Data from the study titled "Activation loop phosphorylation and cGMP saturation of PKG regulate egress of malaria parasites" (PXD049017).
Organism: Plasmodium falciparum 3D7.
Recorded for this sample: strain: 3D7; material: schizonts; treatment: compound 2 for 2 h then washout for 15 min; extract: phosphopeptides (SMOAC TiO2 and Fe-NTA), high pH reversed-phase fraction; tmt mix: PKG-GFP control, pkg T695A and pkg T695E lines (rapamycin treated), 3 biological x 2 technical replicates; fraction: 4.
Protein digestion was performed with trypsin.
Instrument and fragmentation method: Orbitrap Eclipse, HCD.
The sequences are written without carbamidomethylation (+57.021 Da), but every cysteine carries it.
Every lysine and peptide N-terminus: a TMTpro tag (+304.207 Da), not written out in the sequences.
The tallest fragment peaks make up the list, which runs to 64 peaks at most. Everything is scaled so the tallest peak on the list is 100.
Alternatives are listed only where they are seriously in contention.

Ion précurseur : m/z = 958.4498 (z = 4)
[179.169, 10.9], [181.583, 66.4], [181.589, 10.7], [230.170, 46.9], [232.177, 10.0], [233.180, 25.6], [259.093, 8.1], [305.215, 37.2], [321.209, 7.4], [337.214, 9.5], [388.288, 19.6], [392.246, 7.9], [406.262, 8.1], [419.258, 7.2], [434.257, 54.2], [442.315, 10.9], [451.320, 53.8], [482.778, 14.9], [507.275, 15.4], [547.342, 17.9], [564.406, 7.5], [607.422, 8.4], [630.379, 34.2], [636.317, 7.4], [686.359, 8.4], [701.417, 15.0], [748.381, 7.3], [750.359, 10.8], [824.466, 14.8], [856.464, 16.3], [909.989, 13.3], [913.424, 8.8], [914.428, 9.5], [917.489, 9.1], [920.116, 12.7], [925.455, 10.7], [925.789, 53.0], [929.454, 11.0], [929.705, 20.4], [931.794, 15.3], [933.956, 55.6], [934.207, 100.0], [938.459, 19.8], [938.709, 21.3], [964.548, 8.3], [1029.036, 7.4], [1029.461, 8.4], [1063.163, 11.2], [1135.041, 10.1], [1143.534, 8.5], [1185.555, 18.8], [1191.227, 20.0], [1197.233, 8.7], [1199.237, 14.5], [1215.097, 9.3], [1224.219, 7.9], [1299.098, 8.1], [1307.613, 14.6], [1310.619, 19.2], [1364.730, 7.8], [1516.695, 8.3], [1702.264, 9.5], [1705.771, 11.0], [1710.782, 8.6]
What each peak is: [(451.320, "y1 +K"), (442.315, "y2²⁺ +K"), (1029.036, "y12²⁺"), (686.359, "y12³⁺"), (748.381, "y14³⁺ +GE"), (1215.097, "y16²⁺ +GE"), (1516.695, "y21²⁺"), (434.257, "b1 +E"), (547.342, "b2 +I"), (630.379, "b3-H3PO4"), (701.417, "b4-H3PO4"), (917.489, "b6-H3PO4"), (406.262, "a1"), (933.956, "p-H3PO4⁴⁺"), (305.215, "tag ion"), (934.207, "p-H3PO4⁴⁺ M+1")]
Putative IDs: {"EIT[+79.9663]ASEEEEGEGEGEREGEEEEEKK": "60%", "EITAS[+79.9663]EEEEGEGEGEREGEEEEEKK": "30%"}
Positional isomers that this scan does not fully resolve.
From protein: Heat shock protein 90 (PF3D7_0708400, Q8IC05); Location: 216-240; Neutral mass: 3829.770 Da